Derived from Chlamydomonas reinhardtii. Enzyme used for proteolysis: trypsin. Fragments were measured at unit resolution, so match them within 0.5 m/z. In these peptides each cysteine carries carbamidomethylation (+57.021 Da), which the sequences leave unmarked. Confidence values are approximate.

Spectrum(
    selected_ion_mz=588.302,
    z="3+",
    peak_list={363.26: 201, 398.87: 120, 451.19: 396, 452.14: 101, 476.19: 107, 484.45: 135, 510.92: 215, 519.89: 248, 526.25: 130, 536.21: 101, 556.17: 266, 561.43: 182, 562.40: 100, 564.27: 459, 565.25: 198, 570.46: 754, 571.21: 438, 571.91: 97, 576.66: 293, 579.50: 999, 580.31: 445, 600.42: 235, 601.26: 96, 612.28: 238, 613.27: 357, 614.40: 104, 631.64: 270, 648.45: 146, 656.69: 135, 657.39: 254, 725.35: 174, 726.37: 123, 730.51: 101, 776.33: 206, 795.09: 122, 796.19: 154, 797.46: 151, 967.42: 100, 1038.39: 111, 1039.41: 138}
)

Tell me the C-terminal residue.
Arginine (R)

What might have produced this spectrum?
KANGQIIACNEIFER (0.99)

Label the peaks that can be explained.
m/z 564.27: y4
m/z 451.19: y3
m/z 519.89: y8^2+
m/z 612.28: b6
m/z 600.42: b11^2+
m/z 363.26: b7^2+
m/z 565.25: y4 iso1
m/z 725.35: b7 or y12^2+
m/z 484.45: y7^2+
m/z 656.69: b12^2+
m/z 795.09: b14^2+
m/z 398.87: b8^2+
m/z 1038.39: y8
m/z 730.51: b13^2+
m/z 452.14: y3 iso1
m/z 536.21: b10^2+
m/z 967.42: y7

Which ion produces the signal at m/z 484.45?
The ion observed at m/z 484.45 is y7^2+. It represents the last 7 residues (CNEIFER), charge 2+.